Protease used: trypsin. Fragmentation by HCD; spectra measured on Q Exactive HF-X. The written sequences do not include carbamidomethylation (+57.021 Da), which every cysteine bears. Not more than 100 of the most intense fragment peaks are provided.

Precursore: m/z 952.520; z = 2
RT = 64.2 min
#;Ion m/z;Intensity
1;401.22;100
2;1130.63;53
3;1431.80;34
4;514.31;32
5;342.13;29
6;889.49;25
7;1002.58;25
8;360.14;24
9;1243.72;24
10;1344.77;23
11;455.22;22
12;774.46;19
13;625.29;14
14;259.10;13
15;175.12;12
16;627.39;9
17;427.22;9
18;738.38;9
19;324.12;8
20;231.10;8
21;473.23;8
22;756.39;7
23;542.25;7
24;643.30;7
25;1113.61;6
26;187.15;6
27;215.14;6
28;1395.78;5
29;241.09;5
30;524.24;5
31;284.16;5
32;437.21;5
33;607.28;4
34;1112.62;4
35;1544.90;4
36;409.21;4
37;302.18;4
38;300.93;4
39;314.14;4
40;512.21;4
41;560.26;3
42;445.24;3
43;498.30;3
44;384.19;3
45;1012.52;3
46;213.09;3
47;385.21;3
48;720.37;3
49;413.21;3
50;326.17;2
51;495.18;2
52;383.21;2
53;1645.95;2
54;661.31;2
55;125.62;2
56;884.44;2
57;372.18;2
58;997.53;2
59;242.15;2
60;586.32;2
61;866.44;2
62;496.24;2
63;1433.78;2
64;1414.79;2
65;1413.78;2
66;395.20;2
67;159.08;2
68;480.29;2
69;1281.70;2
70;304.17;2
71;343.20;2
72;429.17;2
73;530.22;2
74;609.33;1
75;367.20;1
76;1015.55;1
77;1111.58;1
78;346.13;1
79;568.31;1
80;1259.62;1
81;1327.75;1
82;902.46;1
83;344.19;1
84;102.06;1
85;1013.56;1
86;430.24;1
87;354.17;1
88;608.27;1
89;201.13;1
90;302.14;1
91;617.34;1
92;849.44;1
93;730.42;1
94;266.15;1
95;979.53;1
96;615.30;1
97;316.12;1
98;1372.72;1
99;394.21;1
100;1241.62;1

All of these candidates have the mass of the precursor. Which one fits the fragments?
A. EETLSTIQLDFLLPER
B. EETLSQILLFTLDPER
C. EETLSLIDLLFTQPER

Candidate A: EETLSTIQLDFLLPER. In terms of matched b and y ions, the counts are 20 for A, 10 for B and 10 for C.

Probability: 0.99
Explained peaks: [(401.22, "y3"), (1130.63, "y9"), (1431.80, "y12"), (514.31, "y4"), (342.13, "b3-H2O"), (889.49, "y7"), (1002.58, "y8"), (360.14, "b3"), (1243.72, "y10"), (1344.77, "y11"), (455.22, "b4-H2O"), (774.46, "y6"), (259.10, "b2"), (175.12, "y1"), (627.39, "y5"), (231.10, "a2"), (473.23, "b4"), (756.39, "b7-H2O"), (542.25, "b5-H2O"), (643.30, "b6-H2O"), (1113.61, "y9-NH3"), (187.15, "TL-CO internal"), (215.14, "TL internal"), (241.09, "b2-H2O"), (284.16, "TLS-H2O internal"), (1112.62, "y9-H2O"), (1544.90, "y13"), (302.18, "TLS internal"), (560.26, "b5"), (445.24, "a4"), (384.19, "y3-NH3"), (326.17, "ETL-H2O internal"), (383.21, "y3-H2O"), (1645.95, "y14"), (661.31, "b6"), (884.44, "b8-H2O"), (997.53, "b9-H2O"), (242.15, "IQ internal"), (1414.79, "y12-NH3"), (1413.78, "y12-H2O"), (304.17, "y2"), (343.20, "TIQ internal"), (1015.55, "b9"), (1259.62, "b11-H2O"), (1327.75, "y11-NH3"), (902.46, "b8"), (344.19, "ETL internal"), (102.06, "a1"), (430.24, "STIQ internal"), (201.13, "LS internal"), (1372.72, "b12-H2O")]
Further peaks fit a co-eluting peptide: TEATGYGLVYLTDEMLK/2 at m/z 952.48, with b3 302.14, y8 1012.52, y9 1111.58, y11 1281.70